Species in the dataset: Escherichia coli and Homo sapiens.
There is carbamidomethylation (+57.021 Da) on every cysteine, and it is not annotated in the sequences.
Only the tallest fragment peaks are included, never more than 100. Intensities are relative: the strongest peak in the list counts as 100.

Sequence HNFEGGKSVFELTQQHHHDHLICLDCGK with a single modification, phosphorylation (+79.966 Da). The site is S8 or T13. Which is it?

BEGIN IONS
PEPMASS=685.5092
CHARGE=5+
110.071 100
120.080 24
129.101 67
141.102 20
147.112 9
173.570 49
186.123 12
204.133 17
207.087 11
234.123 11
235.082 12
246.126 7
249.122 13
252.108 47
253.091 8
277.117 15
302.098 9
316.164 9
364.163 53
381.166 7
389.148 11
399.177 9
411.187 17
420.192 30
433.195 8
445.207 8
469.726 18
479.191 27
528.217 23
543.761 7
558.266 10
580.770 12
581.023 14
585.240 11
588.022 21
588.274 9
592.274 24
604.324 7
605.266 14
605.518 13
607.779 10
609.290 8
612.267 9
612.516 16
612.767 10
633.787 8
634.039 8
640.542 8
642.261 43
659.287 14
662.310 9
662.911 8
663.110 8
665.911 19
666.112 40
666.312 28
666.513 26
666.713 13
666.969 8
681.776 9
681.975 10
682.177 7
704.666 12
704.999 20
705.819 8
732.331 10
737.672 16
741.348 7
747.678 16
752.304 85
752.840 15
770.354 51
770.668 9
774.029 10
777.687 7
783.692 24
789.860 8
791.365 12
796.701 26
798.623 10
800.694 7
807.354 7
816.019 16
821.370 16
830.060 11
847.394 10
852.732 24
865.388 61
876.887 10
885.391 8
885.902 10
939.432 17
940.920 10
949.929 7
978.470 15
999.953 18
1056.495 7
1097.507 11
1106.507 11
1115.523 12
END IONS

ion(s): y18+++ at 747.678, y19+++ at 796.701 and y16++ at 999.953 | fits: S8 | does not fit: T13. With the modification at S8, the peptide reads HNFEGGKS[Phospho]VFELTQQHHHDHLICLDCGK.

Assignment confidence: 99%
What each peak is:
- 110.071: imm H
- 120.080: imm F
- 129.101: y1-H2O
- 147.112: y1
- 186.123: y2-H2O
- 204.133: y2
- 235.082: b2-NH3
- 249.122: int(FE-CO)
- 252.108: b2
- 253.091: int(HD)
- 277.117: int(FE)
- 364.163: y3
- 381.166: b3-H2O
- 389.148: int(CLD)
- 399.177: b3
- 420.192: b8-H3PO4++
- 433.195: y7++
- 469.726: b9-H3PO4++
- 479.191: y4
- 528.217: b4
- 558.266: y9++
- 585.240: b5
- 592.274: y5
- 607.779: b11-H3PO4++
- 642.261: b6
- 665.911: precursor-H3PO4^5
- 666.112: precursor-H3PO4^5 M+1
- 666.312: precursor-H3PO4^5 M+2
- 666.513: precursor-H3PO4^5 M+3
- 666.969: y16+++
- 704.666: y17+++
- 704.999: y17+++ M+1
- 747.678: y18+++
- 752.304: y6
- 752.840: y12++
- 770.354: b7
- 796.701: y19+++
- 816.019: b20+++
- 821.370: y13++
- 865.388: y7
- 876.887: y14-NH3++
- 885.391: y14++
- 885.902: y14++ M+1
- 940.920: y15-NH3++
- 978.470: y8
- 999.953: y16++
- 1056.495: y17++
- 1115.523: y9